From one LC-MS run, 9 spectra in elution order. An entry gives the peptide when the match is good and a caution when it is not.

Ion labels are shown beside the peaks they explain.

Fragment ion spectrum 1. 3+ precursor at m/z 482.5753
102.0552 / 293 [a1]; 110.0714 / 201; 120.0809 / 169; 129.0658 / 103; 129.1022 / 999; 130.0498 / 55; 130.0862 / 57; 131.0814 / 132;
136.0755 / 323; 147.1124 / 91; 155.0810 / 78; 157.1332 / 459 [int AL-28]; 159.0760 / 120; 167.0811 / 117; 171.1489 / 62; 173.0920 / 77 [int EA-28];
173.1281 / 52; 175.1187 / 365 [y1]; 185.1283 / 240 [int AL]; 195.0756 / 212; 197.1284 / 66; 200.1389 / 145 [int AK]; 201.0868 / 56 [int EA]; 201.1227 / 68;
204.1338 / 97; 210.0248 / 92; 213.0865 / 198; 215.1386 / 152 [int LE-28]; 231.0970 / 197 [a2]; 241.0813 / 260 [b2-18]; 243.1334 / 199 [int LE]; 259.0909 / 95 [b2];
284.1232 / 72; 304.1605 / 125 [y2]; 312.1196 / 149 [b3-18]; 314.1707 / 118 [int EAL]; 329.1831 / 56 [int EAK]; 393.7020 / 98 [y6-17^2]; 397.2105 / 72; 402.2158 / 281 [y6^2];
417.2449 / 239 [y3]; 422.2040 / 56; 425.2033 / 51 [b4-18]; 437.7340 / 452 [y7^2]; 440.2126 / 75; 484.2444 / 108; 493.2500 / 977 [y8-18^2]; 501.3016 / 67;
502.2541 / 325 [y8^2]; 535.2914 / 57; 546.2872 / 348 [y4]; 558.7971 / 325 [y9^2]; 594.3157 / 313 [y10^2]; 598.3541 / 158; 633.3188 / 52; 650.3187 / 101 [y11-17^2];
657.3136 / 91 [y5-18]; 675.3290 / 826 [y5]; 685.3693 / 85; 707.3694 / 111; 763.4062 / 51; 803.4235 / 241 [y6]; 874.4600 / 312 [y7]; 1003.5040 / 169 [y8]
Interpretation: EEALEAKEELER
P(correct): 99%
Runners-up: none found

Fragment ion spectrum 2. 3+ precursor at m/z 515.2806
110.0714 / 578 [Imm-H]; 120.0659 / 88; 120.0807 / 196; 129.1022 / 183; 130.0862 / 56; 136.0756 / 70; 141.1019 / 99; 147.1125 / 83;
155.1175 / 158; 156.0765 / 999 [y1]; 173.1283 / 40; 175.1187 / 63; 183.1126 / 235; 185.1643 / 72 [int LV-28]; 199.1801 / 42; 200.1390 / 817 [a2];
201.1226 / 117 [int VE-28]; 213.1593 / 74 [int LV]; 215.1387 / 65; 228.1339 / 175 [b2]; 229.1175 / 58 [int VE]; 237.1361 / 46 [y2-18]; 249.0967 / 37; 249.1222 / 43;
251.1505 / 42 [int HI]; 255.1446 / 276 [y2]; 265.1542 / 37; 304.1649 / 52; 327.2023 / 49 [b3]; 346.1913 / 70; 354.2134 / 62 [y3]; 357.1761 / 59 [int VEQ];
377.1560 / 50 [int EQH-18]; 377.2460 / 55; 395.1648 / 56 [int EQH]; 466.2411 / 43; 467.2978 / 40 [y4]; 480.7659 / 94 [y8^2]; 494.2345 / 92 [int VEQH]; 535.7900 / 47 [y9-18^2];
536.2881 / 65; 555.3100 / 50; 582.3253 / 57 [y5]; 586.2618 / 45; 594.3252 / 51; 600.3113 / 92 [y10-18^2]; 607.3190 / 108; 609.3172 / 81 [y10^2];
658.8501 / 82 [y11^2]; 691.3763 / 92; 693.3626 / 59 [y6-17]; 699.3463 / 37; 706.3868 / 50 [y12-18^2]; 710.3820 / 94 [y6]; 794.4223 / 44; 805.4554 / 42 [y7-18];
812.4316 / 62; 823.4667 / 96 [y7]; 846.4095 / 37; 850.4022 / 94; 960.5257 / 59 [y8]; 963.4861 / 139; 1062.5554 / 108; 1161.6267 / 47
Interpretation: NLVEQHIQDIVVH
P(correct): 99%
Runners-up: none found

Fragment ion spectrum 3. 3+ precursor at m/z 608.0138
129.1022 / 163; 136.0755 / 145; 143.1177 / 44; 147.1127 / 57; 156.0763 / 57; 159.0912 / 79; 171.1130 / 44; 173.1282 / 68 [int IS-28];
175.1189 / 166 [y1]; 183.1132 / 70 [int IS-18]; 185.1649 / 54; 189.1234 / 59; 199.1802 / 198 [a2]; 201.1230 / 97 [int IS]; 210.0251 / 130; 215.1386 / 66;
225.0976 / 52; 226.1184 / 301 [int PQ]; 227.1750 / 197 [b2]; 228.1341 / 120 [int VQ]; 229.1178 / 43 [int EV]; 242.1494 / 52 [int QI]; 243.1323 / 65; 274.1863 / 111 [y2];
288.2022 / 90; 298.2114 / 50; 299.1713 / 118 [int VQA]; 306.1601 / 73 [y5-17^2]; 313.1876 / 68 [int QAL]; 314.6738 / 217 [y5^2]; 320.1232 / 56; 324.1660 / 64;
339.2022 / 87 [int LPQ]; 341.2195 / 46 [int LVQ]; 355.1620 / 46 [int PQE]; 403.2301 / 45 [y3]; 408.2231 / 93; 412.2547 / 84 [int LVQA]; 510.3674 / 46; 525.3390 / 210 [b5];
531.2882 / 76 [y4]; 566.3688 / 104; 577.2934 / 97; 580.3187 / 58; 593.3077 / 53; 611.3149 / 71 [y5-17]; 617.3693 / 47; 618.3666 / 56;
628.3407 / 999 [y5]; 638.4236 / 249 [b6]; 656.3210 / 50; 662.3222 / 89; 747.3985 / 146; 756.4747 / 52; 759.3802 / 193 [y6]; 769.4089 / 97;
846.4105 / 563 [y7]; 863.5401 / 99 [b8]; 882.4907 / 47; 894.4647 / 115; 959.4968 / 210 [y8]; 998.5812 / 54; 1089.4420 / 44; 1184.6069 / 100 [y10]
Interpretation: LLVQALPQISMPQEVR
P(correct): 99%
Runners-up: none found

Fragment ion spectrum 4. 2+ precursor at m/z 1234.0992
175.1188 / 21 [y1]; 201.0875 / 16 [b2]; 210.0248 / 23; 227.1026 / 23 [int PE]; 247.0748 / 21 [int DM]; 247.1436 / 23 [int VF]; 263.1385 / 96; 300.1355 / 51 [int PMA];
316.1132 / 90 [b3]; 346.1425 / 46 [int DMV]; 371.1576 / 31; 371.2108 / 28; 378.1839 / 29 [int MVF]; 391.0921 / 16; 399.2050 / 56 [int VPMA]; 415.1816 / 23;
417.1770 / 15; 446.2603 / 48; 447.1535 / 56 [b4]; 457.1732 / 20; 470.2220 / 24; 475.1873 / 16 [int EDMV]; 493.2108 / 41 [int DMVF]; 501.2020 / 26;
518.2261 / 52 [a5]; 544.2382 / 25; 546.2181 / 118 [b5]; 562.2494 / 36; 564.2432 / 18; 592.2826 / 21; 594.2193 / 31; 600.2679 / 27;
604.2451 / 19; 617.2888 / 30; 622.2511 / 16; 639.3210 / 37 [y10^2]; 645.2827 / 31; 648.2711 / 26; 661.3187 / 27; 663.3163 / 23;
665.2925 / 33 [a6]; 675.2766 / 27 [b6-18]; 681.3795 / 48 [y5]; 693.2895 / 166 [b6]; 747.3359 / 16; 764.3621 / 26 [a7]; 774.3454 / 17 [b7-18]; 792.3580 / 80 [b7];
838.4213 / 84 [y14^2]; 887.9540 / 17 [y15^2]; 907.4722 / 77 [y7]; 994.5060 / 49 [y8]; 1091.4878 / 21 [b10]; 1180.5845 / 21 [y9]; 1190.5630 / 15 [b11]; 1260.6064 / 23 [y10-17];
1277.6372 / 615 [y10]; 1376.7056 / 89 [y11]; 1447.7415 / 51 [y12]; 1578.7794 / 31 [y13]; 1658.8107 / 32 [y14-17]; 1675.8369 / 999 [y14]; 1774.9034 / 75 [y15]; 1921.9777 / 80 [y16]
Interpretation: AEDMVFVPMAVPWSPEHQLQR
P(correct): 99%
Runners-up: none found

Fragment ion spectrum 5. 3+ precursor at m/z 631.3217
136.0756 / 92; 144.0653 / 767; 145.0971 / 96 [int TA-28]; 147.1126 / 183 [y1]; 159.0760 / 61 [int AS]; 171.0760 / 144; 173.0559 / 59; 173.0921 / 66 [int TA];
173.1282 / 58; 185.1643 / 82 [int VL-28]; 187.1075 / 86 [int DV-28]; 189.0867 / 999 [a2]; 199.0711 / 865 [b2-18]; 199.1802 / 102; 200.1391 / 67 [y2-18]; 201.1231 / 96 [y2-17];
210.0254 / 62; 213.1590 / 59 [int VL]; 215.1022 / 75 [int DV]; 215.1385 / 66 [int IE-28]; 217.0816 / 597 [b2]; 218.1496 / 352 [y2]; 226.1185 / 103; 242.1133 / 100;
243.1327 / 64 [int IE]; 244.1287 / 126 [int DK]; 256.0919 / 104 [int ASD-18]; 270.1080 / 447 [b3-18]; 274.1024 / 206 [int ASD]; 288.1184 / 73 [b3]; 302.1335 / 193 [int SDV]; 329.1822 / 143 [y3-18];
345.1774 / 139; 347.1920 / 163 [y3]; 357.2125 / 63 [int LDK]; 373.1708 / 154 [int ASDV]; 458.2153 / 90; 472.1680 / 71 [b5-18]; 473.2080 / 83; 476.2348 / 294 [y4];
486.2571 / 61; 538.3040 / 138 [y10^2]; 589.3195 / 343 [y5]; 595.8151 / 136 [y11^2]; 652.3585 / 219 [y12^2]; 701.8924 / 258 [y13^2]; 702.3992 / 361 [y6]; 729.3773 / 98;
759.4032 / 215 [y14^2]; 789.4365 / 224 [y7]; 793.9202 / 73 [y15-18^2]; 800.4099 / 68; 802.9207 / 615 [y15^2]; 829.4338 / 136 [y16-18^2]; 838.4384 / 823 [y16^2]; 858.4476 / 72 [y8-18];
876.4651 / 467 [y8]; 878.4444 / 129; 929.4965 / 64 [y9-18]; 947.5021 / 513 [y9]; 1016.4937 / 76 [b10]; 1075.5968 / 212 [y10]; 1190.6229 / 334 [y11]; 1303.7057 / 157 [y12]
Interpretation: DTASDVLDKASSLIEEAK
P(correct): 99%
Runners-up: none found

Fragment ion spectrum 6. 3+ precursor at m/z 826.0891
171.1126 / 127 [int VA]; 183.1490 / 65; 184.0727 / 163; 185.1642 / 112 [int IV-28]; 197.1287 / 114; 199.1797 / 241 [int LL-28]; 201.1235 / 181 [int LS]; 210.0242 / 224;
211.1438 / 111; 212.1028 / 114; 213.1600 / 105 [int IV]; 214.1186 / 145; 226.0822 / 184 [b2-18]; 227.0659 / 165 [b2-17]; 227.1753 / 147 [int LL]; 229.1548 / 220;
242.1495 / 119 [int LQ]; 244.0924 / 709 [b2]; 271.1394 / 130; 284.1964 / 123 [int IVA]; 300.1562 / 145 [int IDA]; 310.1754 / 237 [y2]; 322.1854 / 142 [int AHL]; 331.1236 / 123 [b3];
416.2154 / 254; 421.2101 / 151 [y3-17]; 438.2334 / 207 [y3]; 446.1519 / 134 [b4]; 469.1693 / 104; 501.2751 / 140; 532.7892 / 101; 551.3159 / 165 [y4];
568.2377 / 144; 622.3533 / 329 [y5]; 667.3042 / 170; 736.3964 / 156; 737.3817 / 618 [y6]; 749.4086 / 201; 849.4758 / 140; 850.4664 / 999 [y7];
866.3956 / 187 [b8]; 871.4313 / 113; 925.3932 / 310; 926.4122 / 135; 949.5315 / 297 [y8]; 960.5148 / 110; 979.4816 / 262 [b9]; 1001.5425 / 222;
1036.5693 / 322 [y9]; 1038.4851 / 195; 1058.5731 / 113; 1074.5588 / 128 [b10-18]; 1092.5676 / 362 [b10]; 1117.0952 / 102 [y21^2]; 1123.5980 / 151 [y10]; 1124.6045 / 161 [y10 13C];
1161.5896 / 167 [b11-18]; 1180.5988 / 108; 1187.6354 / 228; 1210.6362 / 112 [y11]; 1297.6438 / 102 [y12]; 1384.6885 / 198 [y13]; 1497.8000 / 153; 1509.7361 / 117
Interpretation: N(deam)QSDIVAHLLSSSSSVIDALQYK
P(correct): 80%
Runners-up: NQ(deam)SDIVAHLLSSSSSVIDALQYK (confidence 20%)
The peaks do not settle the modification site.

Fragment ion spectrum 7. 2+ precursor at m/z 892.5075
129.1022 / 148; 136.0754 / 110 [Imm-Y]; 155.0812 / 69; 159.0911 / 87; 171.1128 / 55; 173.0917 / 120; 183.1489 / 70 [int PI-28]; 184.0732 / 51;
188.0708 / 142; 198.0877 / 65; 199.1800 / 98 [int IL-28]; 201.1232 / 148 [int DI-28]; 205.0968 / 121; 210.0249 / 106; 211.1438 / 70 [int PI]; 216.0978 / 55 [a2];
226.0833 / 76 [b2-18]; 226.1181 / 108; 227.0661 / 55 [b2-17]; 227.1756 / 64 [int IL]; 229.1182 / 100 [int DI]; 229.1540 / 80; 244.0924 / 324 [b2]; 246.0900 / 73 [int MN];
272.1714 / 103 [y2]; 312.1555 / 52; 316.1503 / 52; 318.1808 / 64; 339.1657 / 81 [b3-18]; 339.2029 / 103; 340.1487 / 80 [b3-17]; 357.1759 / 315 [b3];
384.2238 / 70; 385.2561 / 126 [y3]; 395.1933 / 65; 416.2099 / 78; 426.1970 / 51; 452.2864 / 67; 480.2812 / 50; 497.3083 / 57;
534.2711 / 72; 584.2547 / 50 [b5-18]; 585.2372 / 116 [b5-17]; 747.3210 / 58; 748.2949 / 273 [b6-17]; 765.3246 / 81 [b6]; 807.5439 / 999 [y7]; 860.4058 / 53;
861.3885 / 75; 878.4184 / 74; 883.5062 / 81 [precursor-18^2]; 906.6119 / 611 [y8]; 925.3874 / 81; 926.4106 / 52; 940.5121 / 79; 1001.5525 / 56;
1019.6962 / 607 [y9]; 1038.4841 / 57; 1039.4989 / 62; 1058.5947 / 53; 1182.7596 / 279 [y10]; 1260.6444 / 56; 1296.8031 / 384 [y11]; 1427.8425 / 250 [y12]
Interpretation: QDIMNYIVPILVLPR
P(correct): 99%
Runners-up: none found

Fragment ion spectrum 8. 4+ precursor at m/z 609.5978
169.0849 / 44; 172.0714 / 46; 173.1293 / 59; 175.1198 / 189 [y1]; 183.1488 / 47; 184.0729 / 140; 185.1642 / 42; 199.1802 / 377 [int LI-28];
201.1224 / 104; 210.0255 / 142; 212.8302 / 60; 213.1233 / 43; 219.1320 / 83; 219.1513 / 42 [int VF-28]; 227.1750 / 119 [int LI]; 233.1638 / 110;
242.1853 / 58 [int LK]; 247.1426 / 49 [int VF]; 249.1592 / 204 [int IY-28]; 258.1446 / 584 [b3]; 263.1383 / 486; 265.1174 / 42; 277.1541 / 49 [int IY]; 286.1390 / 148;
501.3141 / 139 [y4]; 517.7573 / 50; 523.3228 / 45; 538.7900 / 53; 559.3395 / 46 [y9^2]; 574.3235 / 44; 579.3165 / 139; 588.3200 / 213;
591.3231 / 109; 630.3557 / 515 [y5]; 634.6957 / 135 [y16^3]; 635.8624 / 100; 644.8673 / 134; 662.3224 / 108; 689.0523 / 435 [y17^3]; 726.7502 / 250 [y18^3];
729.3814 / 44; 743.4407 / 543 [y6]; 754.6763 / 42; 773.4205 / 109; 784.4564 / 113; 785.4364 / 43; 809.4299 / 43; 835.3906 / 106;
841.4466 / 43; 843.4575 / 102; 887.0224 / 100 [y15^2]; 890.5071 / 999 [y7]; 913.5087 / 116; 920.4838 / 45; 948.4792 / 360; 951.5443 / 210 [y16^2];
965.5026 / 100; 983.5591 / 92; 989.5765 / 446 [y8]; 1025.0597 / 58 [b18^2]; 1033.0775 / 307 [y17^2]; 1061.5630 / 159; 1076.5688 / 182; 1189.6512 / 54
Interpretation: SGLIYEETRGVLKVFLENVIR
P(correct): 99%
Runners-up: none found

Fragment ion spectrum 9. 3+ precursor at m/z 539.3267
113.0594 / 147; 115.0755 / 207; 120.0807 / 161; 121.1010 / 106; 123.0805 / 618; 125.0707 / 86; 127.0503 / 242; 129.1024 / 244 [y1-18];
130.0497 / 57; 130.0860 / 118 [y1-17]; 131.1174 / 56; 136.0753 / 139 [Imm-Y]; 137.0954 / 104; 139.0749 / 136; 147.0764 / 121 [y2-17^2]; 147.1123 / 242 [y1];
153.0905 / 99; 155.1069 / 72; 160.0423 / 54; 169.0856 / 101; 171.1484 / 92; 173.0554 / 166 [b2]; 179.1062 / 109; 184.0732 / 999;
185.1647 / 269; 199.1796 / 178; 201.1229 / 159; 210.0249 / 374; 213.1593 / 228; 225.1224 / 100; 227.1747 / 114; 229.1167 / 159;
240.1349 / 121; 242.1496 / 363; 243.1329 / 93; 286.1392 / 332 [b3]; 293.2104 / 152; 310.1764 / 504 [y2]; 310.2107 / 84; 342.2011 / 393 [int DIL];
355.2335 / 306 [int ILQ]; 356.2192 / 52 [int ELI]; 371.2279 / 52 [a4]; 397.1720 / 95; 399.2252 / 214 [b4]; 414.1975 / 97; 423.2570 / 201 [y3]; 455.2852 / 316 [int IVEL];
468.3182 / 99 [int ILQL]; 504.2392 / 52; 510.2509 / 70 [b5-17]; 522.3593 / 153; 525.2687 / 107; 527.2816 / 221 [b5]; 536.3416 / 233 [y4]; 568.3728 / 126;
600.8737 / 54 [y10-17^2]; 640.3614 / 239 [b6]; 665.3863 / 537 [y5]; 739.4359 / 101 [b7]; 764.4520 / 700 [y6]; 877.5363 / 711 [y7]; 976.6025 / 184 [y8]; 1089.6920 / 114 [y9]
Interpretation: GDILQLVIVELIYK
P(correct): 99%
Runners-up: none found

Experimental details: The sample analysed here came from Homo sapiens. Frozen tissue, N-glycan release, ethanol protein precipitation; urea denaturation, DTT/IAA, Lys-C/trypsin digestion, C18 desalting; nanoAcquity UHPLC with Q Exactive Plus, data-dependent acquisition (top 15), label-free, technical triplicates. Recorded for this sample: material: lung tissue; clinical group: adjacent non-malignant lung tissue; method: nanoLC-MS/MS, Q Exactive Plus, data-dependent, label-free. For these spectra the fragmentation method was HCD.